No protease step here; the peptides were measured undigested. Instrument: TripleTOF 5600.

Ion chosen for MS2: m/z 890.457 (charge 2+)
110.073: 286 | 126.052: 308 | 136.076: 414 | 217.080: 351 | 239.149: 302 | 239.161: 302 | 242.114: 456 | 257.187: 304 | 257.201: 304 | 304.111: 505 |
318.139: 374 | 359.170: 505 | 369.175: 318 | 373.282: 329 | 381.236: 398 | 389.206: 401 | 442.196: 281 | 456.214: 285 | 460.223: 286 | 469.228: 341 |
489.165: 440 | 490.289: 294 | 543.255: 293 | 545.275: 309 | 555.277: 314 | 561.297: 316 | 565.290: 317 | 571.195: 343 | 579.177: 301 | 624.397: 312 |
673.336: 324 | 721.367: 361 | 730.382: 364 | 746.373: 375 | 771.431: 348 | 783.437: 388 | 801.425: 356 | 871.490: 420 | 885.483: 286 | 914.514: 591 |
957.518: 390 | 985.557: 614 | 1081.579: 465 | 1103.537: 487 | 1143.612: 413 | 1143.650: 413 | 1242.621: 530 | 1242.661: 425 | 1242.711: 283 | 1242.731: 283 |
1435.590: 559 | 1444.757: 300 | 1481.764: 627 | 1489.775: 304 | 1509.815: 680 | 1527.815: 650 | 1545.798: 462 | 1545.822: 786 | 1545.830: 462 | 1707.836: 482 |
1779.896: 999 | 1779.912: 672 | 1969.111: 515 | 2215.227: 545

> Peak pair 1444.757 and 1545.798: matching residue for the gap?
That is a gap of 101.041, so it matches threonine (T) (residue mass 101.048).

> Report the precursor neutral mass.
(m/z − 1.00728) × 2 = 1778.899 Da.

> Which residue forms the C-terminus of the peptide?
It is cysteine (C).

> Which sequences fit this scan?
SPGFGVKQIATGVSDTIC
Certainty: 99%
Also possible: none in contention

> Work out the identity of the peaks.
242.11 → b3
545.28 → b6
801.43 → b8
914.51 → b9
985.56 → b10
1143.61 → b12
1242.66 → b13
1444.76 → b15
1545.80 → b16
318.14 → y3-18
783.44 → b8-18
1527.82 → b16-18
1779.90 → prec
304.11 → int. SDT
359.17 → int. PGFG

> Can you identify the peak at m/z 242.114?
m/z 242.114 is labelled b3, which refers to the first 3 residues (SPG), charge 1+.

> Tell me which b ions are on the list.
b3, b6, b8, b9, b10, b12, b13, b15 and b16.

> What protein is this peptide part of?
Tumor necrosis factor receptor superfamily member 5 (CD40, P25942), residues 126 to 143.